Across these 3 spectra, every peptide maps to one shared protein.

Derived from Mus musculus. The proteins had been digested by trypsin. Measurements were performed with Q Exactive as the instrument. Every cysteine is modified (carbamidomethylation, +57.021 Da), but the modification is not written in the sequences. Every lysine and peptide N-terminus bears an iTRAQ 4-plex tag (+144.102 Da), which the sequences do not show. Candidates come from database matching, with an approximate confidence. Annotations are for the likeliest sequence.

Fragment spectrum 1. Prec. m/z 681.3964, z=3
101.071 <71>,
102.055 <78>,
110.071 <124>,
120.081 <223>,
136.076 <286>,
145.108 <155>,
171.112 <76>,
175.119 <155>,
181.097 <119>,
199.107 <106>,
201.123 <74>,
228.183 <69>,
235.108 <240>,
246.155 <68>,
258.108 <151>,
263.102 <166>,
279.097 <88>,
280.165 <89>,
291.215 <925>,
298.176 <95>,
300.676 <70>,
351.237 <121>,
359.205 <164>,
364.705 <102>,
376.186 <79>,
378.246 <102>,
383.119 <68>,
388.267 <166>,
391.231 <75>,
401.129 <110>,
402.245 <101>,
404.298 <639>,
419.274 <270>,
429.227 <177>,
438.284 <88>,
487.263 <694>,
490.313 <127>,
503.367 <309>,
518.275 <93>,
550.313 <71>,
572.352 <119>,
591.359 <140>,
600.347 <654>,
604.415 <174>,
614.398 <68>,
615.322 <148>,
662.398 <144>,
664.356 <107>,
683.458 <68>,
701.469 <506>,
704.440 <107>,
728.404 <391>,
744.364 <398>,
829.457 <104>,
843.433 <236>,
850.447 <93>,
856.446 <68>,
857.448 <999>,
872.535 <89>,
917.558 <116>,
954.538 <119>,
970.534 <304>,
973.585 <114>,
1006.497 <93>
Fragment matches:
291.215,y1 +K
404.298,y2 +I
503.367,y3 +V
604.415,y4 +T
701.469,y5 +P
351.237,y5²⁺
872.535,y7 +GN
973.585,y8 +T
359.205,b2 +VD
487.263,b3 +Q
600.347,b4 +I
728.404,b5 +Q
857.448,b6 +E
970.534,b7 +I
683.458,y5-H2O
572.352,a4
829.457,a6
171.112,int. PT-CO
181.097,int. PT-H2O
199.107,int. PT
201.123,int. VT
258.108,int. QE
280.165,int. PTV-H2O
298.176,int. PTV
101.071,Imm-Q
102.055,Imm-E
145.108,whole tag
First choice: VDQIQEIVTGNPTVIK
Match probability: 0.99

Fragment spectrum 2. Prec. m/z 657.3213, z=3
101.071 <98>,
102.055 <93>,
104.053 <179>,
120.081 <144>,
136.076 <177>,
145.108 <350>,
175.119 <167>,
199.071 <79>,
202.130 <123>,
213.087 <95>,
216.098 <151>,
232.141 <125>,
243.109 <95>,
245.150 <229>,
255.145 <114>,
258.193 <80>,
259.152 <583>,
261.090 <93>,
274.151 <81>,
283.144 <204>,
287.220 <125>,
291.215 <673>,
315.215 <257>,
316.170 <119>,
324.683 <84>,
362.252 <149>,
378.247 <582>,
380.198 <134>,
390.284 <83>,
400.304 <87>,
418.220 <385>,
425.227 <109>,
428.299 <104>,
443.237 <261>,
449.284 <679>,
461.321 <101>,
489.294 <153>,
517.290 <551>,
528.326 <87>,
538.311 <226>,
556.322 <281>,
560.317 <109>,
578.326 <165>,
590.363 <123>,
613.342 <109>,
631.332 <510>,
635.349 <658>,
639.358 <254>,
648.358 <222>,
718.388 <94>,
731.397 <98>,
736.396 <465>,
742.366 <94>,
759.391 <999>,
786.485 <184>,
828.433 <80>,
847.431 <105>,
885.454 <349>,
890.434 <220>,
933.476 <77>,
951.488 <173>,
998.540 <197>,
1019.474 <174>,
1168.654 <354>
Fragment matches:
291.215,y1 +K
378.247,y2 +S
449.284,y3 +A
578.326,y4 +E
635.349,y5 +G
736.396,y6 +T
951.488,y8 +SQ
232.141,b1 +S
418.220,b2 +W
517.290,b3 +V
631.332,b4 +N
759.391,b5 +Q
890.434,b6 +M
1019.474,b7 +E
560.317,y4-H2O
718.388,y6-H2O
847.431,y7-NH3
933.476,y8-H2O
742.366,b5-NH3
489.294,a3
731.397,a5
216.098,int. SQ
243.109,int. NQ
261.090,int. ME
101.071,Imm-Q
102.055,Imm-E
104.053,Imm-M
145.108,whole tag
First choice: SWVNQMESQTGEASK
Match probability: 0.99

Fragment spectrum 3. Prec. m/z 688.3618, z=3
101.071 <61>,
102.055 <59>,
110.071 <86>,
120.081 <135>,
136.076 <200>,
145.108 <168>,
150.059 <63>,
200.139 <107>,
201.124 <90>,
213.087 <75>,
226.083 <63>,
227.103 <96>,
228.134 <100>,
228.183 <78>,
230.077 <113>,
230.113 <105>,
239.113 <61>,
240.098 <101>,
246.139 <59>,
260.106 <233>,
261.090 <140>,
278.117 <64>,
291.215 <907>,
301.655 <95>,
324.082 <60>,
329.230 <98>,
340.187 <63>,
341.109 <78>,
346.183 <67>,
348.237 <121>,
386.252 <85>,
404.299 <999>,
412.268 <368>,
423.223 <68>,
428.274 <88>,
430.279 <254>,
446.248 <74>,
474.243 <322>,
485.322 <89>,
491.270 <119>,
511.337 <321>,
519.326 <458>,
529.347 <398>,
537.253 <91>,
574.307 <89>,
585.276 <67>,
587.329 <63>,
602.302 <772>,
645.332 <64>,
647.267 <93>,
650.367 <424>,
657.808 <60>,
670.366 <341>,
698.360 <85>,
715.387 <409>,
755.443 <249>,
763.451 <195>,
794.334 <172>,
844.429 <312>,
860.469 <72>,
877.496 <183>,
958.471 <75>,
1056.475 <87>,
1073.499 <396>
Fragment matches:
291.215,y1 +K
404.299,y2 +I
519.326,y3 +D
650.367,y4 +M
763.451,y5 +L
877.496,y6 +N
346.183,b2 +SN
474.243,b3 +Q
602.302,b4 +Q
715.387,b5 +L
844.429,b6 +E
958.471,b7 +N
1073.499,b8 +D
860.469,y6-NH3
585.276,b4-NH3
698.360,b5-NH3
1056.475,b8-NH3
446.248,a3
574.307,a4
200.139,int. LN-CO
228.134,int. LN
230.077,int. ND
101.071,Imm-Q
102.055,Imm-E
145.108,whole tag
First choice: SNQQLENDLNLMDIK
Match probability: 0.99

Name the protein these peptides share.
Ras GTPase-activating-like protein IQGAP1 (Iqgap1, Q9JKF1).